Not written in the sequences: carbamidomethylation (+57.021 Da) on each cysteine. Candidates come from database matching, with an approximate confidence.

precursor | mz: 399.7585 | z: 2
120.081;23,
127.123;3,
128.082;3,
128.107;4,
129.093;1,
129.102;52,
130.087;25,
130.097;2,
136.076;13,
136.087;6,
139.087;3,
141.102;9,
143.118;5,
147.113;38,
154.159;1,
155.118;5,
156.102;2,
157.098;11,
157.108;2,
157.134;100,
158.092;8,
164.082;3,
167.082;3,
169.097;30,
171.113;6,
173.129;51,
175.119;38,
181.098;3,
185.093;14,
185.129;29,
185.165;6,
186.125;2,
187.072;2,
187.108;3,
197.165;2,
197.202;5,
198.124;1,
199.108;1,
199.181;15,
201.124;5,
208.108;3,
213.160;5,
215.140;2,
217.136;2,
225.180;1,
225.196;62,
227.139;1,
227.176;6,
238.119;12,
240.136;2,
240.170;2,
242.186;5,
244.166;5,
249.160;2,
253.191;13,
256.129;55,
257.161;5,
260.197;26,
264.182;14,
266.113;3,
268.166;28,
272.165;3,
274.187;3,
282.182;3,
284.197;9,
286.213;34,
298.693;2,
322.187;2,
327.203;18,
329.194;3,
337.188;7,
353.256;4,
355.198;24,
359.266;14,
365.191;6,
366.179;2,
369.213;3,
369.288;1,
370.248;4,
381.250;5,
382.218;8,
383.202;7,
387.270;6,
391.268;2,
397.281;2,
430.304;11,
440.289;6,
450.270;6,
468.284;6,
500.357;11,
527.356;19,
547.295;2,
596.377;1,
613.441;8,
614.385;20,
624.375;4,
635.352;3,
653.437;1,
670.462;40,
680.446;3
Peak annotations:
- 147.113: y1
- 260.197: y2
- 359.266: y3
- 430.304: y4
- 527.356: y5
- 264.182: y5(2+)
- 614.385: y6
- 185.129: b2
- 369.213: b4
- 129.102: y1-18
- 130.087: y1-17
- 242.186: y2-18
- 596.377: y6-18
- 298.693: y6-18(2+)
- 157.134: a2
- 244.166: a3
- 238.119: int SPA-18
- 256.129: int SPA
- 268.166: int PAV
- 284.197: int AVL
- 355.198: int SPAV
- 381.250: int PAVL
Candidate sequences:
#1 ALSPAVLK: near certain, 99%
Modifications: none
Formula: C37H67N9O10
Theoretical neutral mass: 797.5011 Da
Precursor mass error: +1.7 ppm
Matched intensity: 45%

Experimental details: Digestion enzyme: trypsin. Setup: Q Exactive, HCD.